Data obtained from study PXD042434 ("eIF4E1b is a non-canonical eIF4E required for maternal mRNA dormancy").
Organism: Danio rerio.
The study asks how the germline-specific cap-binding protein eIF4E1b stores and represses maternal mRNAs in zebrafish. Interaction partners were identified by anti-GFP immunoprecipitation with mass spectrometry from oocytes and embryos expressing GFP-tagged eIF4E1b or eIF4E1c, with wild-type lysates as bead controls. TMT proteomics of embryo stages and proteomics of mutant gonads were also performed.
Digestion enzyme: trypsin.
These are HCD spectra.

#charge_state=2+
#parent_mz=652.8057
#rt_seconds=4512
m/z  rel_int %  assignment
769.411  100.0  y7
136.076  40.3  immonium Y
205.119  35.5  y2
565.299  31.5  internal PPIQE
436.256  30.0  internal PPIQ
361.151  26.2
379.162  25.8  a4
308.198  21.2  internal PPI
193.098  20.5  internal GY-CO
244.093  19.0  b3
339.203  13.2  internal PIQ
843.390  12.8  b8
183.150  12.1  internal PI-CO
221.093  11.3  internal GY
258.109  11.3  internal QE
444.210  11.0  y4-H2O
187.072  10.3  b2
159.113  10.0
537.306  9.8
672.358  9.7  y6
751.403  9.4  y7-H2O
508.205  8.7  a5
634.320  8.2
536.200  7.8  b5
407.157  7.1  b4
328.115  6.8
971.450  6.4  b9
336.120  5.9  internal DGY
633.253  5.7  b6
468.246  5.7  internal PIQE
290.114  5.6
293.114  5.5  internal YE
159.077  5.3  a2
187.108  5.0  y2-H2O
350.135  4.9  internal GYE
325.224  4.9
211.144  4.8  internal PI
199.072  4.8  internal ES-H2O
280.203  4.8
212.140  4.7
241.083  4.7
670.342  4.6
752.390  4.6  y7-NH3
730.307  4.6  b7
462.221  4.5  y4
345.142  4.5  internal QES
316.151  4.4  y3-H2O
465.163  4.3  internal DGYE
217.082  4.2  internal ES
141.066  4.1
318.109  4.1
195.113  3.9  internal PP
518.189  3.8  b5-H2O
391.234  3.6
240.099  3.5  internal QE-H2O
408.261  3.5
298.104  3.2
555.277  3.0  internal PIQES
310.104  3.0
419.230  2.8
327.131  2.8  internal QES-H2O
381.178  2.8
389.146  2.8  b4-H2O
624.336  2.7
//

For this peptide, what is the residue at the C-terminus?
Residue: valine (V).

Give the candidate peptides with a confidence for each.
* ADGYEPPIQESV - 0.99

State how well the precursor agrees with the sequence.
That is an error of +2.8 ppm, since the calculated m/z is 652.8039.

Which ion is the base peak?
mz=769.411; ion=y7; description=the last 7 residues (PPIQESV), charge 1+

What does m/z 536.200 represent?
The peak at m/z 536.200 is assigned to b5, which represents the first 5 residues (ADGYE), charge 1+.

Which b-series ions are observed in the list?
b2, b3, b4, b5, b6, b7, b8 and b9.